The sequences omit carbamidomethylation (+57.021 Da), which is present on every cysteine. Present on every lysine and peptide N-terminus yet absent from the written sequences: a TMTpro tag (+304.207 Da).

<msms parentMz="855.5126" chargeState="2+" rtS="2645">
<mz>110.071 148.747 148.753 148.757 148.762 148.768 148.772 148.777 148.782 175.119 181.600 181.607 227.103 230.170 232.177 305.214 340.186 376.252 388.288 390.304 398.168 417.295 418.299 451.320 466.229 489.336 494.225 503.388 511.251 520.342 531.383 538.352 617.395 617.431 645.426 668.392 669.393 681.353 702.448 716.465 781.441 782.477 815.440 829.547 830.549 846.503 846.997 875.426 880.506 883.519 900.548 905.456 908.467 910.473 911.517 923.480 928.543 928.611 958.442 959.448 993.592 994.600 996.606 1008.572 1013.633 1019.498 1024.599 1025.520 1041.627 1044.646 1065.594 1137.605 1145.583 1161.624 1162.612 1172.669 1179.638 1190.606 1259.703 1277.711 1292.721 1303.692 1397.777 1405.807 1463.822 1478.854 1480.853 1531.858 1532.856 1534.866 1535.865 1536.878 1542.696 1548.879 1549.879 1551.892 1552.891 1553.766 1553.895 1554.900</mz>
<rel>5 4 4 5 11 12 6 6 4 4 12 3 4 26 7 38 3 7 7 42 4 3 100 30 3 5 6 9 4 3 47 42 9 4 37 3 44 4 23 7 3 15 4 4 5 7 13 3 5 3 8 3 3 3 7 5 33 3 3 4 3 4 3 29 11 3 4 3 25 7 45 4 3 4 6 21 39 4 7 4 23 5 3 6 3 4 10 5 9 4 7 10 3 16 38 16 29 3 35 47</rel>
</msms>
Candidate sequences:
#1 LINGPEIMSK (prob. 99%)
Modifications: only the fixed ones
Monoisotopic mass: 1709.0043 Da
Precursor error: +3.7 ppm
Intensity explained: 59%
Bond coverage: 9 of 9
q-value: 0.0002
Species: Mus musculus
Precursor neutral mass: 1709.011 Da
Residues whose order the peaks leave open: none
Fragment matches:
m/z 227.103: internal PE
m/z 305.214: tag ion
m/z 340.186: internal PEI
m/z 390.304: a_1
m/z 398.168: internal NGPE
m/z 418.299: b_1
m/z 451.320: y_1
m/z 503.388: a_2
m/z 520.342: y_2-H2O
m/z 531.383: b_2
m/z 538.352: y_2
m/z 617.431: a_3
m/z 645.426: b_3
m/z 669.393: y_3
m/z 702.448: b_4
m/z 782.477: y_4
m/z 846.503: parent-H2O^2
m/z 846.997: parent-NH3^2
m/z 900.548: a_6
m/z 911.517: y_5
m/z 928.543: b_6
m/z 1008.572: y_6
m/z 1013.633: a_7
m/z 1024.599: b_7-NH3
m/z 1041.627: b_7
m/z 1065.594: y_7
m/z 1161.624: y_8-H2O
m/z 1162.612: y_8-NH3
m/z 1172.669: b_8
m/z 1179.638: y_8
m/z 1259.703: b_9
m/z 1292.721: y_9

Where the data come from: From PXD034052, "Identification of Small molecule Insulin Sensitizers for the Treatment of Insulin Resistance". The material is from Mus musculus. The sample: multiplex: pooled TMTpro-16plex channels of mixed experimental conditions. Proteolysis: trypsin. Setup: Orbitrap Eclipse, HCD.